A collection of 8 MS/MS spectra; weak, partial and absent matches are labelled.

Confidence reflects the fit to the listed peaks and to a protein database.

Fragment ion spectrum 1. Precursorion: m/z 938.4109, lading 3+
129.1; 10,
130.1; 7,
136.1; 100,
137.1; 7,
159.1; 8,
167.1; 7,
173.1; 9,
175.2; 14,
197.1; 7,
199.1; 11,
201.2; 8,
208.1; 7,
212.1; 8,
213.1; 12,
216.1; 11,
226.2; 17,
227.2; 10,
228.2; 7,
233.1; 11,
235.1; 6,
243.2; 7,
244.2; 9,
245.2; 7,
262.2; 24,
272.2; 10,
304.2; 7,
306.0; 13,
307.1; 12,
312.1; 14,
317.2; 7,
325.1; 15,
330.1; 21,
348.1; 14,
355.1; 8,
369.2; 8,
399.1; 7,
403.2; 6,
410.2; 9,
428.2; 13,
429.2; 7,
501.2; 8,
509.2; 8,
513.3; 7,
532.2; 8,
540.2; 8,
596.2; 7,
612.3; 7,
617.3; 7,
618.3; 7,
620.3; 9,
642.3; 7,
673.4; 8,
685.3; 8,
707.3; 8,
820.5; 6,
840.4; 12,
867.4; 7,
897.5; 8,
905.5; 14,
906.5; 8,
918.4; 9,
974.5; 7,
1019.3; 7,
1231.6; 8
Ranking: unidentified

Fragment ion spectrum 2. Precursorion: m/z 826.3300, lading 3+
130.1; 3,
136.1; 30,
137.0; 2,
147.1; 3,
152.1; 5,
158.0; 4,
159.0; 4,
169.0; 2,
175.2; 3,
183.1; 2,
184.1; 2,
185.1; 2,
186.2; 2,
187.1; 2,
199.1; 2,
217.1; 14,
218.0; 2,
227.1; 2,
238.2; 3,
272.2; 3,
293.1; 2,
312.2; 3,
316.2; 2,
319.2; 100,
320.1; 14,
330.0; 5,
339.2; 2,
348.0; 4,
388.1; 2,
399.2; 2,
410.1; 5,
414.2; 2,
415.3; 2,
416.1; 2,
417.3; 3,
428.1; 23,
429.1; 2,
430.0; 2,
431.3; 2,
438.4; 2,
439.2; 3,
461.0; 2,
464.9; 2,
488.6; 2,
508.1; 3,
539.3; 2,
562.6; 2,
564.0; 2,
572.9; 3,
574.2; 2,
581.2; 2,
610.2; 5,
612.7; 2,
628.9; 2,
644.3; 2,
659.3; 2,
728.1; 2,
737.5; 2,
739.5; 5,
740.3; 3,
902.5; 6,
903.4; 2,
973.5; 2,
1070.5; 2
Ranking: {"NADDWENFTFS[Phospho]PAYEASYNR": "90%", "NADDWENFT[Phospho]FSPAYEASYNR": "10%"}
Localization is not certain.
Mods: phosphorylation on S11
Error: +1.5 ppm
Explained intensity: 15%
Matched peaks for the leading candidate:
130.1; 3 = ?,
136.1; 30 = imm(Y),
137.0; 2 = ?,
147.1; 3 = ?,
152.1; 5 = ?,
158.0; 4 = ?,
159.0; 4 = ?,
169.0; 2 = b2-17,
175.2; 3 = y1,
183.1; 2 = ?,
184.1; 2 = ?,
185.1; 2 = ?,
186.2; 2 = ?,
187.1; 2 = ?,
199.1; 2 = ?,
217.1; 14 = ?,
218.0; 2 = ?,
227.1; 2 = ?,
238.2; 3 = ?,
272.2; 3 = y2-17,
293.1; 2 = ?,
312.2; 3 = ?,
316.2; 2 = ?,
319.2; 100 = ?,
320.1; 14 = ?,
330.0; 5 = ?,
339.2; 2 = ?,
348.0; 4 = ?,
388.1; 2 = ?,
399.2; 2 = ?,
410.1; 5 = ?,
414.2; 2 = ?,
415.3; 2 = ?,
416.1; 2 = ?,
417.3; 3 = ?,
428.1; 23 = ?,
429.1; 2 = ?,
430.0; 2 = ?,
431.3; 2 = ?,
438.4; 2 = ?,
439.2; 3 = ?,
461.0; 2 = ?,
464.9; 2 = ?,
488.6; 2 = ?,
508.1; 3 = ?,
539.3; 2 = ?,
562.6; 2 = ?,
564.0; 2 = ?,
572.9; 3 = ?,
574.2; 2 = ?,
581.2; 2 = ?,
610.2; 5 = ?,
612.7; 2 = ?,
628.9; 2 = ?,
644.3; 2 = ?,
659.3; 2 = ?,
728.1; 2 = ?,
737.5; 2 = ?,
739.5; 5 = ?,
740.3; 3 = ?,
902.5; 6 = y7,
903.4; 2 = y7 isotope,
973.5; 2 = y8,
1070.5; 2 = y9

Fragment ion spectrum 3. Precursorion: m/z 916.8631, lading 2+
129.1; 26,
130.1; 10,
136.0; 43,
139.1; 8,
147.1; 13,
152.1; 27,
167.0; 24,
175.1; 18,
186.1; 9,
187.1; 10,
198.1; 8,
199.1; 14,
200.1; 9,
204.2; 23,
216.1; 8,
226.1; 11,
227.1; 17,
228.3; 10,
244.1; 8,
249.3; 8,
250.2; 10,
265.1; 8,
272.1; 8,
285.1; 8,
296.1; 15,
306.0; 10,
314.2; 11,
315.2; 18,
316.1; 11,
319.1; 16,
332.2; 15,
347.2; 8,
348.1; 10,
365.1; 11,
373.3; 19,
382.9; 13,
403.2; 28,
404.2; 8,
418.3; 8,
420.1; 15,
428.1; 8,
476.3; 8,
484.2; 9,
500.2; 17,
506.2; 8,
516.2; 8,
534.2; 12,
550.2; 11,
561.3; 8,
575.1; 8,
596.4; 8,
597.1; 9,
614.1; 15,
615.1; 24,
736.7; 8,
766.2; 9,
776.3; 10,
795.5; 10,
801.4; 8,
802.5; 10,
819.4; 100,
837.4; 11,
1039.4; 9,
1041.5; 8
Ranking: {"QSS[Phospho]PEGQDEGGFMAQGK": "95%"}
Mods: phosphorylation on S3
Error: +1.8 ppm
Explained intensity: 30%
Matched peaks:
129.1; 26 = y1-18,
130.1; 10 = ?,
136.0; 43 = ?,
139.1; 8 = ?,
147.1; 13 = y1,
152.1; 27 = ?,
167.0; 24 = ?,
175.1; 18 = ?,
186.1; 9 = y2-18,
187.1; 10 = y2-17,
198.1; 8 = b2-18,
199.1; 14 = b2-17,
200.1; 9 = ?,
204.2; 23 = y2,
216.1; 8 = b2,
226.1; 11 = ?,
227.1; 17 = ?,
228.3; 10 = ?,
244.1; 8 = ?,
249.3; 8 = ?,
250.2; 10 = ?,
265.1; 8 = ?,
272.1; 8 = ?,
285.1; 8 = b3-98,
296.1; 15 = ?,
306.0; 10 = ?,
314.2; 11 = y3-18,
315.2; 18 = ?,
316.1; 11 = ?,
319.1; 16 = ?,
332.2; 15 = y3,
347.2; 8 = ?,
348.1; 10 = ?,
365.1; 11 = b3-18,
373.3; 19 = ?,
382.9; 13 = b3,
403.2; 28 = y4,
404.2; 8 = y4 isotope,
418.3; 8 = ?,
420.1; 15 = ?,
428.1; 8 = ?,
476.3; 8 = ?,
484.2; 9 = ?,
500.2; 17 = ?,
506.2; 8 = ?,
516.2; 8 = y5-18,
534.2; 12 = y5,
550.2; 11 = ?,
561.3; 8 = ?,
575.1; 8 = ?,
596.4; 8 = ?,
597.1; 9 = ?,
614.1; 15 = ?,
615.1; 24 = ?,
736.7; 8 = ?,
766.2; 9 = a7,
776.3; 10 = b7-18,
795.5; 10 = y8,
801.4; 8 = ?,
802.5; 10 = ?,
819.4; 100 = ?,
837.4; 11 = ?,
1039.4; 9 = y10,
1041.5; 8 = ?

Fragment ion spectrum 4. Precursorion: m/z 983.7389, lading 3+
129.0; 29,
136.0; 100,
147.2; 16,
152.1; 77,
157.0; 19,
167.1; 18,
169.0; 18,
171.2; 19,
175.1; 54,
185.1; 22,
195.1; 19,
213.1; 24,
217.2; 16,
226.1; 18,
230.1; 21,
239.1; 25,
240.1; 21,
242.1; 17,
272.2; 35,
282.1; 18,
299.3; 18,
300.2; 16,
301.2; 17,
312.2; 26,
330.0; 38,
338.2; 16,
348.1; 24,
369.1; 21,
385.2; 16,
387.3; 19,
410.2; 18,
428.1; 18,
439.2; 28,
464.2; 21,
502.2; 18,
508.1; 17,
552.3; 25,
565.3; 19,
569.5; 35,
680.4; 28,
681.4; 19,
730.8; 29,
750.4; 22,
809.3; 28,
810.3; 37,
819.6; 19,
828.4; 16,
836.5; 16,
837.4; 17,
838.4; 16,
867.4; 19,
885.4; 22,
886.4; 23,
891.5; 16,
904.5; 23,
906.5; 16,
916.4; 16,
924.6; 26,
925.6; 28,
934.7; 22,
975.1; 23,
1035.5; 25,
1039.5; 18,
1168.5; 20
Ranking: {"VAQTPDSSDGGLS[Phospho]PSGEDEDDEQLTYR via the M+1 peak": "35%", "VAQTPDSSDGGLSPS[Phospho]GEDEDDEQLTYR via the M+1 peak": "30%", "VAQT[Phospho]PDSSDGGLSPSGEDEDDEQLTYR via the M+1 peak": "15%"}
Localization is not certain.
Matched peaks for the leading candidate:
129.0; 29 = ?,
136.0; 100 = imm(Y),
147.2; 16 = ?,
152.1; 77 = ?,
157.0; 19 = ?,
167.1; 18 = ?,
169.0; 18 = ?,
171.2; 19 = b2,
175.1; 54 = y1,
185.1; 22 = ?,
195.1; 19 = ?,
213.1; 24 = ?,
217.2; 16 = ?,
226.1; 18 = ?,
230.1; 21 = ?,
239.1; 25 = ?,
240.1; 21 = ?,
242.1; 17 = ?,
272.2; 35 = ?,
282.1; 18 = b3-17,
299.3; 18 = ?,
300.2; 16 = ?,
301.2; 17 = ?,
312.2; 26 = ?,
330.0; 38 = ?,
338.2; 16 = y2,
348.1; 24 = ?,
369.1; 21 = ?,
385.2; 16 = ?,
387.3; 19 = ?,
410.2; 18 = ?,
428.1; 18 = ?,
439.2; 28 = y3,
464.2; 21 = ?,
502.2; 18 = ?,
508.1; 17 = ?,
552.3; 25 = y4,
565.3; 19 = ?,
569.5; 35 = ?,
680.4; 28 = y5,
681.4; 19 = ?,
730.8; 29 = ?,
750.4; 22 = ?,
809.3; 28 = y6,
810.3; 37 = ?,
819.6; 19 = ?,
828.4; 16 = ?,
836.5; 16 = ?,
837.4; 17 = ?,
838.4; 16 = ?,
867.4; 19 = ?,
885.4; 22 = ?,
886.4; 23 = ?,
891.5; 16 = ?,
904.5; 23 = ?,
906.5; 16 = b19-98^2+ or y7-18,
916.4; 16 = ?,
924.6; 26 = y7,
925.6; 28 = ?,
934.7; 22 = ?,
975.1; 23 = ?,
1035.5; 25 = ?,
1039.5; 18 = y8,
1168.5; 20 = y9

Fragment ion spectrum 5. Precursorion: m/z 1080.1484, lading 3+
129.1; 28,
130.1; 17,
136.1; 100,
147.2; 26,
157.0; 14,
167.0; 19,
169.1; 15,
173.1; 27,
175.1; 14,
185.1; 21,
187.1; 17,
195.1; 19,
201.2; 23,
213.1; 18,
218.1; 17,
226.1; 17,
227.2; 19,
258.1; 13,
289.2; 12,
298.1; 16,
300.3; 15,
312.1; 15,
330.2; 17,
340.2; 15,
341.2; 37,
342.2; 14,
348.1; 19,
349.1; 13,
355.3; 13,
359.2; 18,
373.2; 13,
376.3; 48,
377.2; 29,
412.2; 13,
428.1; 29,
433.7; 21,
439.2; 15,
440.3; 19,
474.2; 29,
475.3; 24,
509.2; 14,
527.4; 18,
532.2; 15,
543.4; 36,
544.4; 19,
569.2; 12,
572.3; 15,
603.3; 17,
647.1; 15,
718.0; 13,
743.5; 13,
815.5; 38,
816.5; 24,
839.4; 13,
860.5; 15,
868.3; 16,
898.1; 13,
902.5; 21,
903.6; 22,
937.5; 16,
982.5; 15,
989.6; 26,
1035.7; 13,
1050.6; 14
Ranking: unknown

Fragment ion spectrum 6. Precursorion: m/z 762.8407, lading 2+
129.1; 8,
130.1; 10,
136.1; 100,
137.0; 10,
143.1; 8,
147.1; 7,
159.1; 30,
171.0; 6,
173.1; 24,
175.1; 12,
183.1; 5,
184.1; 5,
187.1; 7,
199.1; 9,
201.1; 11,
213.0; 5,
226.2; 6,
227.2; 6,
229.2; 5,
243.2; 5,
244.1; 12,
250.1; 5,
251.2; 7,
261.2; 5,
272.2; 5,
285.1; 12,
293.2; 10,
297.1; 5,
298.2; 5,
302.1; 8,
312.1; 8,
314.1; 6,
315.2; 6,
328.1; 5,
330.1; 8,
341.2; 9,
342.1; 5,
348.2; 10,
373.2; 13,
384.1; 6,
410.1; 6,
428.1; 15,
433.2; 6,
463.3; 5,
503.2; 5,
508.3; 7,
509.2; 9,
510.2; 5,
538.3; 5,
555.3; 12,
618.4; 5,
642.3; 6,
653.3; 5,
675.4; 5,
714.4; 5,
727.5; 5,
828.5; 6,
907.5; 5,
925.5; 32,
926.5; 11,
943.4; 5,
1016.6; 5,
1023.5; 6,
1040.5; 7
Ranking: {"SLWDPTGDLS[Phospho]PTR": "98%"}
Mods: phosphorylation on S10
Error: +0.7 ppm
Explained intensity: 27%
Matched peaks:
129.1; 8 = ?,
130.1; 10 = ?,
136.1; 100 = ?,
137.0; 10 = ?,
143.1; 8 = ?,
147.1; 7 = ?,
159.1; 30 = imm(W),
171.0; 6 = ?,
173.1; 24 = a2,
175.1; 12 = y1,
183.1; 5 = b2-18,
184.1; 5 = ?,
187.1; 7 = ?,
199.1; 9 = ?,
201.1; 11 = b2,
213.0; 5 = ?,
226.2; 6 = ?,
227.2; 6 = ?,
229.2; 5 = ?,
243.2; 5 = ?,
244.1; 12 = ?,
250.1; 5 = ?,
251.2; 7 = ?,
261.2; 5 = ?,
272.2; 5 = ?,
285.1; 12 = ?,
293.2; 10 = ?,
297.1; 5 = ?,
298.2; 5 = ?,
302.1; 8 = ?,
312.1; 8 = ?,
314.1; 6 = ?,
315.2; 6 = ?,
328.1; 5 = ?,
330.1; 8 = ?,
341.2; 9 = ?,
342.1; 5 = ?,
348.2; 10 = ?,
373.2; 13 = y3,
384.1; 6 = ?,
410.1; 6 = ?,
428.1; 15 = ?,
433.2; 6 = ?,
463.3; 5 = ?,
503.2; 5 = ?,
508.3; 7 = ?,
509.2; 9 = ?,
510.2; 5 = ?,
538.3; 5 = ?,
555.3; 12 = y5-98,
618.4; 5 = ?,
642.3; 6 = ?,
653.3; 5 = y5,
675.4; 5 = ?,
714.4; 5 = ?,
727.5; 5 = y7-98,
828.5; 6 = y8-98,
907.5; 5 = ?,
925.5; 32 = y9-98,
926.5; 11 = ?,
943.4; 5 = ?,
1016.6; 5 = ?,
1023.5; 6 = y9,
1040.5; 7 = y10-98

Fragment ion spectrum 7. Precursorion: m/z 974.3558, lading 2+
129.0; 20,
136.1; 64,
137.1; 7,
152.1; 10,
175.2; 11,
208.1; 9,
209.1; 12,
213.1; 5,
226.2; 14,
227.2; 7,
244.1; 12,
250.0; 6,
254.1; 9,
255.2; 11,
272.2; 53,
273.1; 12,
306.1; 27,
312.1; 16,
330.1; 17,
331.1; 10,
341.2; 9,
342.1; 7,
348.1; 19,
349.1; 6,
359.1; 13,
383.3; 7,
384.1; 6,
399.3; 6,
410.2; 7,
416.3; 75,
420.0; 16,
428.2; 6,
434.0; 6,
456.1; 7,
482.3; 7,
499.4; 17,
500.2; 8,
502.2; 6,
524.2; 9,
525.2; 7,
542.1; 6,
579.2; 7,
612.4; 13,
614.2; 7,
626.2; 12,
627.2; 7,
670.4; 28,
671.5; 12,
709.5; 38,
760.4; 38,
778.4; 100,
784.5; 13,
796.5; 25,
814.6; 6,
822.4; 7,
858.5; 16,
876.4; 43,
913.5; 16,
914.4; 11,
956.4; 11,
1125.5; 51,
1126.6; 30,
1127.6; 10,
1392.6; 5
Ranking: {"DKDS[Phospho]S[Phospho]EPDENPATEPR via the M+1 peak": "99%"}
Mods: phosphorylation on S4 and phosphorylation on S5
Explained intensity: 29%
Matched peaks:
129.0; 20 = ?,
136.1; 64 = ?,
137.1; 7 = ?,
152.1; 10 = ?,
175.2; 11 = y1,
208.1; 9 = ?,
209.1; 12 = ?,
213.1; 5 = ?,
226.2; 14 = b2-18,
227.2; 7 = ?,
244.1; 12 = b2,
250.0; 6 = ?,
254.1; 9 = ?,
255.2; 11 = y2-17,
272.2; 53 = y2,
273.1; 12 = ?,
306.1; 27 = ?,
312.1; 16 = ?,
330.1; 17 = ?,
331.1; 10 = ?,
341.2; 9 = b3-18,
342.1; 7 = ?,
348.1; 19 = ?,
349.1; 6 = ?,
359.1; 13 = b3,
383.3; 7 = y3-18,
384.1; 6 = ?,
399.3; 6 = ?,
410.2; 7 = ?,
416.3; 75 = ?,
420.0; 16 = ?,
428.2; 6 = b4-98,
434.0; 6 = ?,
456.1; 7 = ?,
482.3; 7 = ?,
499.4; 17 = ?,
500.2; 8 = ?,
502.2; 6 = y4,
524.2; 9 = ?,
525.2; 7 = ?,
542.1; 6 = ?,
579.2; 7 = ?,
612.4; 13 = ?,
614.2; 7 = ?,
626.2; 12 = ?,
627.2; 7 = ?,
670.4; 28 = y6,
671.5; 12 = y6 isotope,
709.5; 38 = ?,
760.4; 38 = ?,
778.4; 100 = ?,
784.5; 13 = y7,
796.5; 25 = ?,
814.6; 6 = ?,
822.4; 7 = b6,
858.5; 16 = ?,
876.4; 43 = ?,
913.5; 16 = y8,
914.4; 11 = y8 isotope,
956.4; 11 = ?,
1125.5; 51 = y10,
1126.6; 30 = y10 isotope,
1127.6; 10 = ?,
1392.6; 5 = ?

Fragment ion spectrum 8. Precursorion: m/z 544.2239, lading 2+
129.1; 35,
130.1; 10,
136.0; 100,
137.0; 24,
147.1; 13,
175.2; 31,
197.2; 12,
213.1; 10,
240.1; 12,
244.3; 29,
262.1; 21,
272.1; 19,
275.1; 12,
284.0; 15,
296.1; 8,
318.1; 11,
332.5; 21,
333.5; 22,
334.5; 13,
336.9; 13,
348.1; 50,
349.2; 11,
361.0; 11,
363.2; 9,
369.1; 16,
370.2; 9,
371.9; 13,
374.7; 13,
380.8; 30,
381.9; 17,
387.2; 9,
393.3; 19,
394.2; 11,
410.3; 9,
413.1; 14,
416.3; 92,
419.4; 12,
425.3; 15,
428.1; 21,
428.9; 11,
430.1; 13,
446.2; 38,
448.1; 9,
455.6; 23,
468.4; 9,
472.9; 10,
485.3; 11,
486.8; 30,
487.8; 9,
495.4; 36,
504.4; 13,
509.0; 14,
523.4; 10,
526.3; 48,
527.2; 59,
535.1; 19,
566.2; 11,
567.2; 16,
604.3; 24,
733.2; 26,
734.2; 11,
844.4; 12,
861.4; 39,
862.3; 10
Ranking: {"KQES[Phospho]SGESR": "85%", "KQESS[Phospho]GESR": "10%"}
Localization is not certain.
Mods: phosphorylation on S4
Error: -1.0 ppm
Explained intensity: 25%
Matched peaks for the leading candidate:
129.1; 35 = ?,
130.1; 10 = ?,
136.0; 100 = ?,
137.0; 24 = ?,
147.1; 13 = ?,
175.2; 31 = y1,
197.2; 12 = ?,
213.1; 10 = ?,
240.1; 12 = b2-17,
244.3; 29 = ?,
262.1; 21 = y2,
272.1; 19 = ?,
275.1; 12 = ?,
284.0; 15 = ?,
296.1; 8 = ?,
318.1; 11 = ?,
332.5; 21 = ?,
333.5; 22 = ?,
334.5; 13 = ?,
336.9; 13 = ?,
348.1; 50 = ?,
349.2; 11 = ?,
361.0; 11 = ?,
363.2; 9 = ?,
369.1; 16 = b3-17,
370.2; 9 = ?,
371.9; 13 = ?,
374.7; 13 = ?,
380.8; 30 = ?,
381.9; 17 = ?,
387.2; 9 = ?,
393.3; 19 = ?,
394.2; 11 = ?,
410.3; 9 = ?,
413.1; 14 = ?,
416.3; 92 = y7^2+,
419.4; 12 = ?,
425.3; 15 = ?,
428.1; 21 = ?,
428.9; 11 = ?,
430.1; 13 = ?,
446.2; 38 = ?,
448.1; 9 = y4,
455.6; 23 = ?,
468.4; 9 = ?,
472.9; 10 = ?,
485.3; 11 = ?,
486.8; 30 = ?,
487.8; 9 = ?,
495.4; 36 = p-98^2+,
504.4; 13 = ?,
509.0; 14 = ?,
523.4; 10 = ?,
526.3; 48 = ?,
527.2; 59 = ?,
535.1; 19 = ?,
566.2; 11 = ?,
567.2; 16 = ?,
604.3; 24 = y6-98,
733.2; 26 = y7-98,
734.2; 11 = y7-98 isotope,
844.4; 12 = ?,
861.4; 39 = y8-98,
862.3; 10 = y8-98 isotope

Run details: The sample was sourced from Mus musculus. These spectra were measured on Orbitrap Fusion Lumos. Fragment masses are of low resolution, good to about 0.5 m/z.